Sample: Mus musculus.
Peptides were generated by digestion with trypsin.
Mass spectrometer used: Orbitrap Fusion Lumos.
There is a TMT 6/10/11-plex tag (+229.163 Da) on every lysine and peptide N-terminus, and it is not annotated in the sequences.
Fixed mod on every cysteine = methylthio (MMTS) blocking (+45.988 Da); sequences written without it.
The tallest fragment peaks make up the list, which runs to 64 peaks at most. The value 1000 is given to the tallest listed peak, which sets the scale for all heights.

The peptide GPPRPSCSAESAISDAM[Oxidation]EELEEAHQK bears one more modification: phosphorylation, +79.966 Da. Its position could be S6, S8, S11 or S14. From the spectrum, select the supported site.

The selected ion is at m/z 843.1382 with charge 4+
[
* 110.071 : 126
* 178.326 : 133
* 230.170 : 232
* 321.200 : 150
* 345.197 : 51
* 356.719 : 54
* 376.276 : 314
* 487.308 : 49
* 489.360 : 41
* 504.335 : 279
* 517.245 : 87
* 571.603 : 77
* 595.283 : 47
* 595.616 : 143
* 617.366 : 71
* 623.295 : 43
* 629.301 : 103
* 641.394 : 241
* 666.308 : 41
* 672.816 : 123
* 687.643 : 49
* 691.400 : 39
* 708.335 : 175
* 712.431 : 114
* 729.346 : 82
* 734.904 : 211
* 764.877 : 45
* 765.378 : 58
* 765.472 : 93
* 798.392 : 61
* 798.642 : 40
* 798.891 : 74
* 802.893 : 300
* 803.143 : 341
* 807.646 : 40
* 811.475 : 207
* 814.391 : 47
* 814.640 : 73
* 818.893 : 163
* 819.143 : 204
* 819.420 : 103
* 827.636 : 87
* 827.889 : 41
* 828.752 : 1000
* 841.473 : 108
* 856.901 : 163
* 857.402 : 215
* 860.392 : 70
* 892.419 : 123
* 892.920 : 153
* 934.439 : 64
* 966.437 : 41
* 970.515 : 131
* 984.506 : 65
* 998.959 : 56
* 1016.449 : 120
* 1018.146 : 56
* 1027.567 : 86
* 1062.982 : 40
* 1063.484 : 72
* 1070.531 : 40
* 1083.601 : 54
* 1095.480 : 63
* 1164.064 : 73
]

The site that agrees with b11++ at 672.816, b12++ at 708.335 and b13++ at 764.877 is S14 and not S11. Modification at S14 explains b10++ at 629.301, b11++ at 672.816 and b12++ at 708.335; modification at S8 does not. Checked against b10++ at 629.301, b11++ at 672.816 and b12++ at 708.335: S14 fits, no fit for S6. The modification resides on S14; written in full, GPPRPSCSAESAIS[Phospho]DAM[Oxidation]EELEEAHQK.

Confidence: 99%
Ions assigned: 376.28 (y1), 504.34 (y2), 641.39 (y3), 321.20 (y3++), 712.43 (y4), 356.72 (y4++), 841.47 (y5), 970.52 (y6), 1083.60 (y7), 629.30 (b10++), 672.82 (b11++), 708.34 (b12++), 764.88 (b13++), 487.31 (y2-NH3), 856.90 (b15-H3PO4++), 892.42 (b16-H3PO4++), 110.07 (imm. H), 230.17 (whole tag), 765.38 (b13++ M+1), 857.40 (b15-H3PO4++ M+1), 892.92 (b16-H3PO4++ M+1)